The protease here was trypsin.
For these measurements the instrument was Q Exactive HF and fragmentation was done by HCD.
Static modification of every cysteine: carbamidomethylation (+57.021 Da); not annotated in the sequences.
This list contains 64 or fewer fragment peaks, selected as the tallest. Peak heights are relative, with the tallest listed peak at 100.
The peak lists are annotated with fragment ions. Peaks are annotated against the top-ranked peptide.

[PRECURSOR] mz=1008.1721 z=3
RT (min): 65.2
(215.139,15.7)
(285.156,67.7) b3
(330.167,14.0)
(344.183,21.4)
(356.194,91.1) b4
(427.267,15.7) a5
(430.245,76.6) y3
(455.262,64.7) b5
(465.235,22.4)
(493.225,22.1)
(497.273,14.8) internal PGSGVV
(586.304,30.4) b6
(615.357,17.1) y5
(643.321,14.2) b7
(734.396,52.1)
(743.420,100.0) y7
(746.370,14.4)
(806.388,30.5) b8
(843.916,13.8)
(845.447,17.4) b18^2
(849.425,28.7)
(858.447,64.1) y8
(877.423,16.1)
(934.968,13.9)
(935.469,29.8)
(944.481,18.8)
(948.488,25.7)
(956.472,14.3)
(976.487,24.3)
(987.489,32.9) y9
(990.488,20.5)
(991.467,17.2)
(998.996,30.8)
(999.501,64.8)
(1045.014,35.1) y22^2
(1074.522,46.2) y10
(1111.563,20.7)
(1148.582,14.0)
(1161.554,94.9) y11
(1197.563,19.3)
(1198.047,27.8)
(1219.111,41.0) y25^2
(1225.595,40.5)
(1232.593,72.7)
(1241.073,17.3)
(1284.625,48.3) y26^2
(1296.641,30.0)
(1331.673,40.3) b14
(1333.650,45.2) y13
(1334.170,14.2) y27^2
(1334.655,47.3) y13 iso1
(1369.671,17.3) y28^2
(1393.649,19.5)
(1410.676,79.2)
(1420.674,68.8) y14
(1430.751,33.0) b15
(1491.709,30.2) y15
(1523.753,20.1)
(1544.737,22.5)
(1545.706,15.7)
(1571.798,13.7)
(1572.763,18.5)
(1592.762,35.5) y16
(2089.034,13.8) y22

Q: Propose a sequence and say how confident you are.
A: {"GVQAVMGYKPGSGVVTASTASSEN(deam)GAGKPWK": "confident"}

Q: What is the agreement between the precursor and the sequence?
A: By calculation the m/z is 1008.1695, which means an error of +2.6 ppm.

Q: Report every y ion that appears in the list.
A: y3, y5, y7, y8, y9, y10, y11, y13, y14, y15, y16, y22, y25, y26, y27 and y28.

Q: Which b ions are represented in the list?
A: b3, b4, b5, b6, b7, b8, b14, b15 and b18.

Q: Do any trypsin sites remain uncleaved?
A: None were missed.